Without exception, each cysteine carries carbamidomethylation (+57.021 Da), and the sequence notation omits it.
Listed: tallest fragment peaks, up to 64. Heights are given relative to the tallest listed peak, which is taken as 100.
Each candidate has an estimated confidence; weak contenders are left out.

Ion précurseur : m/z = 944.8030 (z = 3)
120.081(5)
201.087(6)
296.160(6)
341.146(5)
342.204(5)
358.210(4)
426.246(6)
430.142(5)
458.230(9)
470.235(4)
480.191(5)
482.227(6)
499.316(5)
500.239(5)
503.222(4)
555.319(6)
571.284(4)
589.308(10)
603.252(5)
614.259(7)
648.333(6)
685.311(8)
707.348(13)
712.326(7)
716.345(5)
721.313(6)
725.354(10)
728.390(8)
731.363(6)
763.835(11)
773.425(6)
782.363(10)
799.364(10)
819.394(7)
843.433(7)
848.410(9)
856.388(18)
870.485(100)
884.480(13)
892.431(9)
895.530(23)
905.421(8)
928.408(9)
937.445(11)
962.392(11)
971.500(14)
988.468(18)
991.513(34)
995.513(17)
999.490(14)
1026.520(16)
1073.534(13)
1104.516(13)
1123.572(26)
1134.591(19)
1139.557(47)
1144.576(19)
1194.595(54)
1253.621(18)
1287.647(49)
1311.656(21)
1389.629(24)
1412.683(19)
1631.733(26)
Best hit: EALADATAVFVLDNDGSCLPALYAHAK (good, 90%)
Modified residues: only the fixed ones
Formula: C125H194N32O41S
Monoisotopic mass: 2831.3800 Da
Bonds covered: 8 of 26
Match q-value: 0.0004
Neutral mass: 2831.387 Da
Residues whose order the peaks leave open: E1-A2, L3-D5, A6-L12, D13-D15, G16-L19, A21-L22, A24-K27
What each peak is:
120.081(5) [imm. F]
201.087(6) [b2+]
296.160(6) [b3-H2O+]
341.146(5) [none]
342.204(5) [none]
358.210(4) [none]
426.246(6) [y4+]
430.142(5) [none]
458.230(9) [none]
470.235(4) [none]
480.191(5) [none]
482.227(6) [b5-H2O+]
499.316(5) [none]
500.239(5) [b5+]
503.222(4) [none]
555.319(6) [none]
571.284(4) [none]
589.308(10) [y5+]
603.252(5) [none]
614.259(7) [none]
648.333(6) [none]
685.311(8) [none]
707.348(13) [none]
712.326(7) [none]
716.345(5) [none]
721.313(6) [none]
725.354(10) [b8-H2O+]
728.390(8) [none]
731.363(6) [none]
763.835(11) [none]
773.425(6) [y7+]
782.363(10) [none]
799.364(10) [none]
819.394(7) [none]
843.433(7) [none]
848.410(9) [none]
856.388(18) [none]
870.485(100) [y8+]
884.480(13) [none]
892.431(9) [none]
895.530(23) [none]
905.421(8) [none]
928.408(9) [none]
937.445(11) [none]
962.392(11) [none]
971.500(14) [b10-H2O+]
988.468(18) [none]
991.513(34) [none]
995.513(17) [none]
999.490(14) [none]
1026.520(16) [none]
1073.534(13) [none]
1104.516(13) [none]
1123.572(26) [none]
1134.591(19) [none]
1139.557(47) [none]
1144.576(19) [none]
1194.595(54) [none]
1253.621(18) [none]
1287.647(49) [y12+]
1311.656(21) [none]
1389.629(24) [none]
1412.683(19) [b14-H2O+]
1631.733(26) [y15+]

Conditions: Species in the dataset: Homo sapiens and Toxoplasma gondii RH. Sample conditions: strain: RH AP2XII-1 mAID / AP2XI-2 mAID; material: infected human foreskin fibroblast cells; genotype: AP2XII-1 and AP2XI-2 conditional double knockdown (auxin-inducible degron); treatment: indole-3-acetic acid (AP2 depletion); time: 48 h; medium: DMEM with 10% fetal bovine serum. Digested with trypsin. Data acquired on Q Exactive HF.